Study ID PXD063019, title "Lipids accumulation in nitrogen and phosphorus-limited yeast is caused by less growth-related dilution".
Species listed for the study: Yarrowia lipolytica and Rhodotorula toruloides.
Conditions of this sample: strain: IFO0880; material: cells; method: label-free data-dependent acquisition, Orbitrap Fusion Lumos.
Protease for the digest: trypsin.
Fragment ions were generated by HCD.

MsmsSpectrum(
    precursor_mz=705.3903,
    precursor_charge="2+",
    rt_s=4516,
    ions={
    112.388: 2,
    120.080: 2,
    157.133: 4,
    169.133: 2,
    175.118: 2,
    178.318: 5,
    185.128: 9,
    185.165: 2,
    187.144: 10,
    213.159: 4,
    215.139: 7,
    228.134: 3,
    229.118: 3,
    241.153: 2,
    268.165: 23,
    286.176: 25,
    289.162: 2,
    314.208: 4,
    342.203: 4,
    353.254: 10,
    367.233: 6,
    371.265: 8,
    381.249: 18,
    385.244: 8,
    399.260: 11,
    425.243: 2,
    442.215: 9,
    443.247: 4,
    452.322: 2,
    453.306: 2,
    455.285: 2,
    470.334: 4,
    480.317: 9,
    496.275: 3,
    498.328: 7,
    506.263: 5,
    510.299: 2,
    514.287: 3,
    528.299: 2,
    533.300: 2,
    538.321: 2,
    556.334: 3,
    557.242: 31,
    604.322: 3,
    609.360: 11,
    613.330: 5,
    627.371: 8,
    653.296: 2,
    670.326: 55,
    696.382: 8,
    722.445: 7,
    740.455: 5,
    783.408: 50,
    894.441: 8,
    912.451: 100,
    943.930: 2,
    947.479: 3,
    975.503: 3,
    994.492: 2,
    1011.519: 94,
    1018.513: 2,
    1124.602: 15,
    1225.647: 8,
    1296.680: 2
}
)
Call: LATIVEIIDH(+15.99)NR
Posterior probability: 0.90
Other contenders: none
Molecular formula: C61H104N18O20; Calculated monoisotopic mass: 1408.7674 Da; Explained intensity: 90%; Bonds covered: 11 of 11; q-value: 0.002; Order not fixed by the main ion series: none
Annotated peaks: 912.451 = y7; 1011.519 = y8; 670.326 = y5; 783.408 = y6; 557.242 = y4; 286.176 = b3; 268.165 = b3-H2O; 381.249 = b4-H2O; 1124.602 = y9; 399.260 = b4; 609.360 = b6-H2O; 187.144 = TI-CO internal; 442.215 = y3; 185.128 = b2; 480.317 = b5-H2O; 894.441 = y7-H2O; 627.371 = b6; 1225.647 = y10; 371.265 = a4; 696.382 = prec-H2O++; 385.244 = ATIV internal; 722.445 = b7-H2O; 498.328 = b5; 215.139 = TI internal; 613.330 = y10++; 740.455 = b7; 506.263 = y8++; 443.247 = TIVE internal; 470.334 = a5; 157.133 = a2; 342.203 = IVE internal; 314.208 = TIV internal; 213.159 = IV internal; 604.322 = y10-H2O++; 229.118 = VE internal; 653.296 = y5-NH3; 455.285 = IVEI internal; 289.162 = y2; 994.492 = y8-NH3; 1296.680 = y11; 185.165 = IV-CO internal; 175.118 = y1